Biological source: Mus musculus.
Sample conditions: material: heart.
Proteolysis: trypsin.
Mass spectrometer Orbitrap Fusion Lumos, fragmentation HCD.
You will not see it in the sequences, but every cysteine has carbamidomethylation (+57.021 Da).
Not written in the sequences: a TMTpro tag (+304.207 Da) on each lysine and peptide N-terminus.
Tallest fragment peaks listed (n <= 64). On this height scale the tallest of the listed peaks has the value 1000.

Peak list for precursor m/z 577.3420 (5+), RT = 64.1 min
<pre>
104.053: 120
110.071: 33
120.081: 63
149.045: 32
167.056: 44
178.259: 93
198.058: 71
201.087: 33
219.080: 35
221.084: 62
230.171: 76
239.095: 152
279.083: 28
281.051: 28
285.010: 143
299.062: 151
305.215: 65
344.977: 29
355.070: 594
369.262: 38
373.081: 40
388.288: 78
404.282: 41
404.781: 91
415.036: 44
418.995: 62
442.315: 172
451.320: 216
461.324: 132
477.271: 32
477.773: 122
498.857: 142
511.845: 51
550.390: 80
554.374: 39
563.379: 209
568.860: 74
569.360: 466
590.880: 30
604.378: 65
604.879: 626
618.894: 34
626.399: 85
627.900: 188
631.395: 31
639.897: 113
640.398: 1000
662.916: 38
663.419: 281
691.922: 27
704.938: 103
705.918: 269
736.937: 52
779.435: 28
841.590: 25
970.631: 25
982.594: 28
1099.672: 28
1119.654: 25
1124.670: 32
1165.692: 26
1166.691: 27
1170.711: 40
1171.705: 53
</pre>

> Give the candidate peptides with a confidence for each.
KAITDAAMM[Oxidation]AEELKK, probability 98%

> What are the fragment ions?
104.053 is imm M | 201.087 is internal AE | 219.080 is internal M[Oxidation]A | 279.083 is internal MM[Oxidation] | 305.215 is tag ion | 369.262 is b1++ | 404.781 is b2++ | 442.315 is y2++ | 451.320 is y1+ | 461.324 is b3++ | 498.857 is y3++ | 511.845 is b4++ | 554.374 is y4-H2O++ | 563.379 is y4++ | 569.360 is b5++ | 604.879 is b6++ | 618.894 is y5-H2O++ | 627.900 is y5++ | 631.395 is b7-H2O++ | 640.398 is b7++ | 663.419 is y6++ | 704.938 is y7-CH4SO++ | 705.918 is b8++ | 736.937 is y7++ | 779.435 is b9++